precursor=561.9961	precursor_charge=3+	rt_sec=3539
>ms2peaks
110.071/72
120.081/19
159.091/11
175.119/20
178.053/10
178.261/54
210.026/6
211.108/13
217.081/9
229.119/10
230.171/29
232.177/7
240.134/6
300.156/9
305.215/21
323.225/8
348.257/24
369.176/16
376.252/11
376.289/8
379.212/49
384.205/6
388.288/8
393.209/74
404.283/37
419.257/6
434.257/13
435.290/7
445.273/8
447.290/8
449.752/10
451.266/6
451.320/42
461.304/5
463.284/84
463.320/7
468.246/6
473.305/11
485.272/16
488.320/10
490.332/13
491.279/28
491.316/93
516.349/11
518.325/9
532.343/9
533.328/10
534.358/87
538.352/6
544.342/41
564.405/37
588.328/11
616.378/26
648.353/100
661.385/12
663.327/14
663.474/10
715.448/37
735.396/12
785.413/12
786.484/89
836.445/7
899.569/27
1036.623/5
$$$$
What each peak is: b3 (648.353), y7 (786.484), b4++ (393.209), Imm-H (110.071), y6 (715.448), b1 (404.283), y8 (899.569), y5 (616.378), intact tag (305.215), y1 (175.119), b6++ (485.272), b4 (785.413), b5++ (449.752), y4 (488.320), b2 (533.328), a1 (376.289), b4-H2O++ (384.205), y9 (1036.623)
Rank 1: [+304.2071]-VEDHLAVQSLIR, 99%
Monoisotopic mass: 1682.9640 Da; Precursor mass error: +1.5 ppm; Matched intensity: 39%; Cleavages seen: 9 of 11; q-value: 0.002; Neutral mass: 1682.966 Da; Termini: one end was not made by the enzyme

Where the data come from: The sample was obtained from Mus musculus. The sample: material: heart. Protein cleavage by trypsin. Fragmentation: HCD; instrument: Orbitrap Fusion Lumos.